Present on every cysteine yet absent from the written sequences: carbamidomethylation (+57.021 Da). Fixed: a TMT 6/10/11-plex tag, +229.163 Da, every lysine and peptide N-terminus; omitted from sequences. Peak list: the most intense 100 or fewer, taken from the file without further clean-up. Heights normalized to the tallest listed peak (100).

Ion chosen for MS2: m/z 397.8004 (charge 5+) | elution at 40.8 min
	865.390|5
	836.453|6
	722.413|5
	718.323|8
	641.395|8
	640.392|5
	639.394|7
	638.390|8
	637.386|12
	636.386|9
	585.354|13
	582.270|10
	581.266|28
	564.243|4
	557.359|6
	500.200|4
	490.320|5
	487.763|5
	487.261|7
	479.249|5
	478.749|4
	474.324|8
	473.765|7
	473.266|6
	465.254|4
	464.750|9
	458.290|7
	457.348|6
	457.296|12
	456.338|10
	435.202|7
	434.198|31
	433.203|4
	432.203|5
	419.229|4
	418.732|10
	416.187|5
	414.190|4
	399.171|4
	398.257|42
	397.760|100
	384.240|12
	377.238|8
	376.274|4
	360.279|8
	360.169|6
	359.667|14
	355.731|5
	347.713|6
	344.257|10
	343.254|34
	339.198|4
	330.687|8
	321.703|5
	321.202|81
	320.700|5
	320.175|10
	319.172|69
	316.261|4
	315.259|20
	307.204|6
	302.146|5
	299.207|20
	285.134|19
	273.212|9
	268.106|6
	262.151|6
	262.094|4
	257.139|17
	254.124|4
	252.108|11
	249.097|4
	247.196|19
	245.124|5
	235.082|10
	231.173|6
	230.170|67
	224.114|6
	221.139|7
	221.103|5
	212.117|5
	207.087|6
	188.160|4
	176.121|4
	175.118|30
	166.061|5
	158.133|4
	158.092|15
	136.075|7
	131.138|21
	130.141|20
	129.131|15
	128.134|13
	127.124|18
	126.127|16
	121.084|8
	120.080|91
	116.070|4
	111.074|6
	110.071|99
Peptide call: LNQHNHFFHFDGSR
Probability correct: 99%
Formula: C87[13C]4H126N27[15N]O23
Calculated mass: 1983.9655 Da
Bonds covered: 13 of 13
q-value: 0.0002
Measured neutral mass: 1983.966 Da
Residues the ladder does not order: none
Fragment ions: Imm-H (110.071) | Imm-F (120.080) | y3 (319.172) | whole tag (230.170) | b1 (343.254) | y4 (434.198) | y1 (175.118) | y5 (581.266) | reporter (131.138) | reporter (130.141) | a1 (315.259) | int HF (285.134) | reporter (127.124) | int HF-CO (257.139) | reporter (126.127) | reporter (129.131) | y1-NH3 (158.092) | y6++ (359.667) | b3 (585.354) | reporter (128.134) | b2 (457.296) | int HN (252.108) | b5++ (418.732) | b1 M+1 (344.257) | y5 M+1 (582.270) | y3 M+1 (320.175) | Imm-F M+1 (121.084) | y6 (718.323) | b6++ (487.261) | y4 M+1 (435.202) | a3 (557.359) | y6++ M+1 (360.169) | b5 (836.453) | int HN-CO (224.114) | whole tag M+1 (231.173) | y2 (262.151) | Imm-H M+1 (111.074) | y2-NH3 (245.124) | y7 (865.390) | y4-H2O (416.187) | b6++ M+1 (487.763) | y3-NH3 (302.146) | int HFF (432.203) | b4 (722.413) | b6-NH3++ M+1 (479.249) | a1 M+1 (316.261) | b6-NH3++ (478.749) | y1 M+1 (176.121) | y5-NH3 (564.243)

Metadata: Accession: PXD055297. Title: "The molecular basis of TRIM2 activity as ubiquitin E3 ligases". Species listed for the study: Homo sapiens and Mus musculus. Sample details: method: TMT isobaric labelling, high pH reversed-phase fractionation, nanoLC-MS/MS DDA; fraction: fraction 3. Peptides were generated by digestion with trypsin. Spectra were acquired by HCD fragmentation.